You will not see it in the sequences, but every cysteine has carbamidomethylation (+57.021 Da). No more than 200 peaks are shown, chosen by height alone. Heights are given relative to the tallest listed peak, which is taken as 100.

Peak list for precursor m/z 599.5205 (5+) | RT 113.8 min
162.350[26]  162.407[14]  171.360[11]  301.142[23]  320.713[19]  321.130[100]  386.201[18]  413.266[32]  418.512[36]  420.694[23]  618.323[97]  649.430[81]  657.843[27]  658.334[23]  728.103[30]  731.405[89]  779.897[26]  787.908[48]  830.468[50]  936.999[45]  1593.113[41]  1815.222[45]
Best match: QKHPDKEVEQLIELANYQVLSQQQK [tentative, 60%]
Neutral mass: 2992.566 Da
Annotated peaks:
386.201: y3-17
618.323: y5
657.843: b11-18^2
658.334: b11-17^2
731.405: y6
787.908: b13^2
830.468: y7
936.999: b16^2

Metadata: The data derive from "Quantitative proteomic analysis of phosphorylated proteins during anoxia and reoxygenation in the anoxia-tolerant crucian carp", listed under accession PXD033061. The material is from Carassius carassius. Recorded for this sample: material: brain; extract: phosphopeptides (TiO2 enrichment). Peptides were generated by digestion with trypsin. MS used: Q Exactive.